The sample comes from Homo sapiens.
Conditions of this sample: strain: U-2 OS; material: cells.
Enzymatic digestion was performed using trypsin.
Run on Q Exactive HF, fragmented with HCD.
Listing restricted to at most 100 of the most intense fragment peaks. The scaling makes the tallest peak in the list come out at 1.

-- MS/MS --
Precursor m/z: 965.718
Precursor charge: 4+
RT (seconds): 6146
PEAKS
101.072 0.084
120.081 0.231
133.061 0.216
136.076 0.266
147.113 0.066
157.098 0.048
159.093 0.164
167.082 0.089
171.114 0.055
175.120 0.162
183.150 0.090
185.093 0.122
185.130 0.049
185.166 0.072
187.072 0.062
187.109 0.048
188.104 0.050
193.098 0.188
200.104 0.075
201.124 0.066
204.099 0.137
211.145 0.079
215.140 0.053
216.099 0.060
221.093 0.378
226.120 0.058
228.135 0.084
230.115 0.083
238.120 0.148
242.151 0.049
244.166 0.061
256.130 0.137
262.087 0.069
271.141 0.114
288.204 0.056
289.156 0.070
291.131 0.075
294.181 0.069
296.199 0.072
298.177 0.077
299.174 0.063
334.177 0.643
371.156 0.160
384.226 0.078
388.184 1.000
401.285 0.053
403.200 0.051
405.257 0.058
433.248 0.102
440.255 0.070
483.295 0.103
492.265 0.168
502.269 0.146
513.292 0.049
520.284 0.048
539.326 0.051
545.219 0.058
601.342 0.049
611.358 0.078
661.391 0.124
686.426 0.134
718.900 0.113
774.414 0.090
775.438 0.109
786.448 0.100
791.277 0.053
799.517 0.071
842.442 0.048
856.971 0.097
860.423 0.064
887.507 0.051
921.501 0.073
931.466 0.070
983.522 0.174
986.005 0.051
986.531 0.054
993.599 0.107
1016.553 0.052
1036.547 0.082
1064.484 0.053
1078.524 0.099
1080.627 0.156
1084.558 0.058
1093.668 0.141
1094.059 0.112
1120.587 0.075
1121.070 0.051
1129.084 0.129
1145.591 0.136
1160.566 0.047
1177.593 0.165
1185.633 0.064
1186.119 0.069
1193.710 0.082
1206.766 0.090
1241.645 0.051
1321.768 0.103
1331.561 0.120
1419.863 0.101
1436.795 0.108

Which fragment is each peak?
- b3, 334.177
- b2, 221.093
- immonium Y, 136.076
- a2, 193.098
- y1, 175.120
- y10, 1080.627
- b5-H2O, 502.269
- y6, 686.426
- y21 2+, 1129.084
- y13 2+, 661.391
- y14 2+, 718.900
- y15 2+, 775.438
- y14, 1436.795
- y9, 993.599
- y13, 1321.768
- b4, 433.248
- y16 2+, 856.971
- immonium Q, 101.072
- y19 2+, 1036.547
- y11, 1193.710
- y21-NH3 2+, 1120.587
- y17 2+, 921.501
- y7, 799.517
- y22 2+, 1185.633
- LAN internal, 299.174
- y20-H2O 2+, 1084.558
- y2, 288.204
- y3, 401.285
- y18 2+, 986.005
- b6-H2O, 601.342
- GAL internal, 242.151
- b5, 520.284

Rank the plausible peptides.
GYLVSVDGYM(ox)NM(ox)QLANTEEYIDGALSGHLGEVLIR (99%)

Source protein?
Small nuclear ribonucleoprotein F (SNRPF, P62306), residues 31 to 65.

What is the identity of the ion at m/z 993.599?
The peak at m/z 993.599 comes from y9, that is, the last 9 residues (GHLGEVLIR), charge 1+.

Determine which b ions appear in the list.
b2, b3, b4 and b5.